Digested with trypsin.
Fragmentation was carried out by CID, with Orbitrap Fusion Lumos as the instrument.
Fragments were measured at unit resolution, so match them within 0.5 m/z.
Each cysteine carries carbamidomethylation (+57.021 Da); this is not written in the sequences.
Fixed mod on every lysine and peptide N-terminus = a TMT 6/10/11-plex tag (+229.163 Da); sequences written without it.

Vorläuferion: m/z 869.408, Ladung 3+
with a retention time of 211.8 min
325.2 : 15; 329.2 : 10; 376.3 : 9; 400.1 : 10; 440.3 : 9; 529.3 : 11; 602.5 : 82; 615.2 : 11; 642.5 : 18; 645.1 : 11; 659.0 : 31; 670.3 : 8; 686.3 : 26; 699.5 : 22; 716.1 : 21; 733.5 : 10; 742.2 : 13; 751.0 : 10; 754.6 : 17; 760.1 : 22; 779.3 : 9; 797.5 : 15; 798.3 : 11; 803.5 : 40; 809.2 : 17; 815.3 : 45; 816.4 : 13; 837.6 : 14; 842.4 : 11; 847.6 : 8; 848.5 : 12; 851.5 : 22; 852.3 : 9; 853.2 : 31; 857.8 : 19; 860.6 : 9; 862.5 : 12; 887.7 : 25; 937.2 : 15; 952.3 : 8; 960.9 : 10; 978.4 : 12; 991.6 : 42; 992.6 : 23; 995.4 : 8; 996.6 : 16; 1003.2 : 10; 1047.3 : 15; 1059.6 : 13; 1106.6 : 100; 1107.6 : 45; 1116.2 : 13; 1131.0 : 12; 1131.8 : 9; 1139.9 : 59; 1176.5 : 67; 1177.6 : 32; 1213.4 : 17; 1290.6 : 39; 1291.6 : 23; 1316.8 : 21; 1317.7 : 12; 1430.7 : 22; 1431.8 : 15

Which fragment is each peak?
{"329.2": "y2", "400.1": "y3", "615.2": "y5", "686.3": "y6", "815.3": "y7", "978.4": "y8", "1176.5": "y10", "1290.6": "y11", "529.3": "b3", "642.5": "b4", "699.5": "b5", "862.5": "b6", "991.6": "b7", "1106.6": "b8", "602.5": "b9++", "1316.8": "b10", "659.0": "b10++", "1430.7": "b11", "716.1": "b11++", "996.6": "b16++", "1047.3": "b17++", "1139.9": "b19++", "1213.4": "b20++", "887.7": "b14-H2O++", "816.4": "y7 M+1", "992.6": "b7 M+1", "1107.6": "b8 M+1", "1177.6": "y10 M+1", "1291.6": "y11 M+1", "1317.7": "b10 M+1", "1431.8": "b11 M+1"}

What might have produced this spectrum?
#1 AVEIGYEDPINPTYEATNAM[+15.9949]Y [99%]

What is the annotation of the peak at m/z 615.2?
The ion observed at m/z 615.2 is y5. It represents the last 5 residues (TNAMY), charge 1+.